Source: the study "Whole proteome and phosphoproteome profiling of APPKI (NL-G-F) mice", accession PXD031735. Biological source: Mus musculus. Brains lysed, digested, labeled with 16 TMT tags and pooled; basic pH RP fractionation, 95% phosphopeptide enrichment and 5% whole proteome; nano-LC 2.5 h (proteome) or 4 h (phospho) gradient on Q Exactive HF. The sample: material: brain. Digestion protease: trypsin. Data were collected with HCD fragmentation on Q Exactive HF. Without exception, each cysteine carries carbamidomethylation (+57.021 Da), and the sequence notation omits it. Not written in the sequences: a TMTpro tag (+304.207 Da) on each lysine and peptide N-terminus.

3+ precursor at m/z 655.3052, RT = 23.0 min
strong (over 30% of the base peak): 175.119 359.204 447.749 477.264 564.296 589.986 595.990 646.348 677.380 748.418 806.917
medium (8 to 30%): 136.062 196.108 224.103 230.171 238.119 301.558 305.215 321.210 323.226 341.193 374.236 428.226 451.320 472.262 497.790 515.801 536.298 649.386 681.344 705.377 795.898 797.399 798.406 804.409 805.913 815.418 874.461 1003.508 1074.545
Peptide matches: {"GDSLAGS(ph)PVNRS(ph)PSR": "high, 95%"}
Molecular formula: C68[13C]7H129N23[15N]2O32P2
Calculated mass: 1962.8886 Da
Backbone bonds with an ion: 6 of 14
Organism: Mus musculus
Residues whose order the peaks leave open: G1-D2, G6-S12, P13-S14
Annotated peaks: 175.119 y1; 305.215 whole tag; 341.193 y3-H2O; 359.204 y3; 428.226 y4-H3PO4; 447.749 y8-H3PO4++; 477.264 b2; 536.298 a3; 564.296 b3; 649.386 a4; 677.380 b4; 748.418 b5; 874.461 b7-H3PO4